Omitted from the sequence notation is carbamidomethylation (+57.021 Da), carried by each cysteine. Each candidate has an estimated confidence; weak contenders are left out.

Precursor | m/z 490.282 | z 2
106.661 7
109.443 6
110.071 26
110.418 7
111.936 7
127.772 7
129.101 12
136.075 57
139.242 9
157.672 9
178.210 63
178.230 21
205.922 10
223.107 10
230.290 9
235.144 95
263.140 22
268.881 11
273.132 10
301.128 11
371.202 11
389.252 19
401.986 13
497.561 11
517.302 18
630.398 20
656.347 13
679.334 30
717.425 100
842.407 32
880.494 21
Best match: VYSIQK(gg)K [90%]; else VYSIQKK(gg) [10%]
The doubt is over which residue is modified.
Chemical formula: C44H74N12O13 | Share of listed intensity explained: 54% | Bond coverage: 5 of 6 | Organism: Homo sapiens | Observed mass: 978.549 Da
Ions assigned for the leading candidate:
  129.101 y1-H2O+
  136.075 immonium Y
  235.144 a2+
  263.140 b2+
  371.202 int. QK(gg)
  389.252 y2+
  517.302 y3+
  630.398 y4+
  717.425 y5+
  880.494 y6+

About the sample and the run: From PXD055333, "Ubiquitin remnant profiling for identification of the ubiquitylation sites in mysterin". The analysed material came from Homo sapiens. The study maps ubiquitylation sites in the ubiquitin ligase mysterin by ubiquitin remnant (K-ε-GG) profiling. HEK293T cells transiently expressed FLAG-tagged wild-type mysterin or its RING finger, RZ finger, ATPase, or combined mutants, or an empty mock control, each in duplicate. Conditions of this sample: strain: HEK293T; material: cells; genotype: mysterin RZ finger mutant (H4509A) overexpression; extract: K-ε-GG ubiquitin remnant peptide enrichment. The peptides come from proteins digested with trypsin. Instrument: Orbitrap Fusion Lumos, HCD.